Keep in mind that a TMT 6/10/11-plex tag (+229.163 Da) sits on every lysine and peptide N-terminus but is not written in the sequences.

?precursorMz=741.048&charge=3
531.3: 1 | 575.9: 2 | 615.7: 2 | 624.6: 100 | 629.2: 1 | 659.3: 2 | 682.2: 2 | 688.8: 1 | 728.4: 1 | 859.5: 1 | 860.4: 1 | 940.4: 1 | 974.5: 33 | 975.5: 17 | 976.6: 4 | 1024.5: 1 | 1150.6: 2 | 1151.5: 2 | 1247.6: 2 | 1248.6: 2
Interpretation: ATEQSLDPPIEEEHQLR
Est. probability: 0.90
Chemical formula: C92[13C]4H154N25[15N]O34 | Theoretical neutral mass: 2220.1225 Da | Intensity explained: 88% | Backbone bonds with an ion: 5 of 16 | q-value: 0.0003 | Protein's organism: Homo sapiens | Precursor neutral mass: 2220.122 Da | Stretches of unproven order: A1-E3, S5-L6, P8-I10, E11-R17
Peak labels: 624.6 [y10(2+)], 974.5 [b7], 975.5 [b7 isotope], 1247.6 [y10], 659.3 [b4], 859.5 [b6], 531.3 [b3], 940.4 [y7]

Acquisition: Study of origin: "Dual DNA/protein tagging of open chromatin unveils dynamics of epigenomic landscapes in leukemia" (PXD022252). The sample material stems from Homo sapiens. Experimental condition: material: nuclear lysate; extract: streptavidin enrichment of biotin-tagged chromatin proteins. The proteins underwent trypsin digestion. The spectra come from LTQ Orbitrap, and fragmentation was by CID. Fragments were measured at unit resolution, so match them within 0.5 m/z.